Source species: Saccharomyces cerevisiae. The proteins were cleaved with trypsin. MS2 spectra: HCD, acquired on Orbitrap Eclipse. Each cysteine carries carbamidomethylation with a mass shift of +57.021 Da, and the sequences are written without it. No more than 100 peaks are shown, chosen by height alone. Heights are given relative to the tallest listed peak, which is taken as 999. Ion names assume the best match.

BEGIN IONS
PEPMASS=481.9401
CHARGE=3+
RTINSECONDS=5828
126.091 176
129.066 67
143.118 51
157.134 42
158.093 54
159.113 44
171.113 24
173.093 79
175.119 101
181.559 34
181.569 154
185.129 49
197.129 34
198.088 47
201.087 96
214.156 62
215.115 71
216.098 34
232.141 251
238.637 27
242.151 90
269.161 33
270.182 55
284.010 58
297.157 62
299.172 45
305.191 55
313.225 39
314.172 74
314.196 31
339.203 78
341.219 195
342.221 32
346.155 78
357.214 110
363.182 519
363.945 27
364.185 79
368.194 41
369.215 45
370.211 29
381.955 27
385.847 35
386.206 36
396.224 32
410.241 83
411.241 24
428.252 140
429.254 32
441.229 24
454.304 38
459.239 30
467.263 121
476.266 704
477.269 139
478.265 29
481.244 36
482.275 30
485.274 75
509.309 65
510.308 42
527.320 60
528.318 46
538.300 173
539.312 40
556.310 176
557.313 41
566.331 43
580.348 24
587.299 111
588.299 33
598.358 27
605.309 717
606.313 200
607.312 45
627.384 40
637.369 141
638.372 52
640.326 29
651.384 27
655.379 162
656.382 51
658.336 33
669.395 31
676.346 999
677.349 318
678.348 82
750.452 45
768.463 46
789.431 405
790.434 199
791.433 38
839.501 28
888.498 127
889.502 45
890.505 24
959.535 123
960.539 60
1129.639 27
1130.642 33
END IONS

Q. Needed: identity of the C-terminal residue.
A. The residue is arginine (R).

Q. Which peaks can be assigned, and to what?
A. 175.119 [y1 +R], 232.141 [y2 +G], 363.182 [y3 +M], 476.266 [y4 +L], 238.637 [y4++], 605.309 [y5 +E], 676.346 [y6 +A], 789.431 [y7 +L], 888.498 [y8 +V], 959.535 [y9 +A], 1129.639 [y10 +K(ac)], 410.241 [y11+++ +V], 129.066 [b2 +GA], 216.098 [b3 +S], 485.274 [b5 +VK(ac)], 556.310 [b6 +A], 655.379 [b7 +V], 768.463 [b8 +L], 839.501 [b9 +A], 158.093 [y1-NH3], 215.115 [y2-NH3], 346.155 [y3-NH3], 459.239 [y4-NH3], 587.299 [y5-H2O], 658.336 [y6-H2O], 198.088 [b3-H2O], 297.157 [b4-H2O], 467.263 [b5-H2O], 538.300 [b6-H2O], 637.369 [b7-H2O], 750.452 [b8-H2O], 528.318 [a6], 627.384 [a7], 157.134 [internal LA-CO], 171.113 [internal AV], 173.093 [internal AE-CO], 185.129 [internal LA], 201.087 [internal AE], 214.156 [internal K(ac)A-CO], 242.151 [internal K(ac)A], 270.182 [internal VK(ac)], 314.172 [internal LAE], 339.203 [internal SVK(ac)-H2O], 341.219 [internal VK(ac)A], 357.214 [internal SVK(ac)], 428.252 [internal ASVK(ac)], 454.304 [internal K(ac)AVL], 126.091 [Imm-K(ac)-NH3], 143.118 [Imm-K(ac)], 342.221 [internal VK(ac)A M+1], 364.185 [y3 M+1], 429.254 [internal ASVK(ac) M+1], 477.269 [y4 M+1], 557.313 [b6 M+1], 588.299 [y5-H2O M+1], 606.313 [y5 M+1], 607.312 [y5 M+2], 638.372 [b7-H2O M+1], 656.382 [b7 M+1], 677.349 [y6 M+1], 678.348 [y6 M+2], 790.434 [y7 M+1], 791.433 [y7 M+2], 889.502 [y8 M+1], 890.505 [y8 M+2], 960.539 [y9 M+1], 1130.642 [y10 M+1]

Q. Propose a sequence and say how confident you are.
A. GASVK(ac)AVLAELMGR (very high)